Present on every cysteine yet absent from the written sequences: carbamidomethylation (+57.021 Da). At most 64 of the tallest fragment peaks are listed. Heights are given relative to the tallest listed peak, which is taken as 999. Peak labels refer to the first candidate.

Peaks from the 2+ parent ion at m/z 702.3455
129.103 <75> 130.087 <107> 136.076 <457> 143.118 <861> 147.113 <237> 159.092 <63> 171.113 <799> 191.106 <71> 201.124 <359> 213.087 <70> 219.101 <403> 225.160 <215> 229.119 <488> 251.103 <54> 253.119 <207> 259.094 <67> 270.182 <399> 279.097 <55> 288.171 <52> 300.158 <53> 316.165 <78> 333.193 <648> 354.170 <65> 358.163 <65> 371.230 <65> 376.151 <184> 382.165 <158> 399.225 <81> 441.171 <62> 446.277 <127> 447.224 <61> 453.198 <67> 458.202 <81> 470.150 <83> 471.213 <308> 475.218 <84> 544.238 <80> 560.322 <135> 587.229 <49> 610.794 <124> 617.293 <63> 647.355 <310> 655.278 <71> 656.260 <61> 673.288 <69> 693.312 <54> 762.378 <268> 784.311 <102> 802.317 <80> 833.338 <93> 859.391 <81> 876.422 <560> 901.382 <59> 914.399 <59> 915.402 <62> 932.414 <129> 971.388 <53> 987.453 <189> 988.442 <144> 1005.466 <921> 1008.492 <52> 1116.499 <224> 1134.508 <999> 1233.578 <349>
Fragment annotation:
129.103 → y1-H2O
130.087 → y1-NH3
143.118 → a2
147.113 → y1
159.092 → imm. W
171.113 → b2
201.124 → internal-VE-CO
229.119 → internal-VE
259.094 → internal-EE
270.182 → b3
316.165 → y2-NH3
333.193 → y2
358.163 → internal-VEE
371.230 → a4
399.225 → b4
446.277 → y3
560.322 → y4
617.293 → y10 2+
647.355 → y5
762.378 → y6
859.391 → y7-NH3
876.422 → y7
987.453 → y8-H2O
988.442 → y8-NH3
1005.466 → y8
1116.499 → y9-H2O
1134.508 → y9
1233.578 → y10
Top candidate: GIVEENDSNIWK (firm, 99%)
Formula: C61H94N16O22
Calculated monoisotopic mass: 1402.6729 Da
Error: +2.6 ppm
Bonds covered: 10 of 11
Protein: Transmembrane protein 182 (TMEM182, Q6ZP80)
Position in protein: 63-74
Residues the ladder does not order: G1-I2

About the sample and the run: Sample origin: Homo sapiens. Fragmentation used: HCD.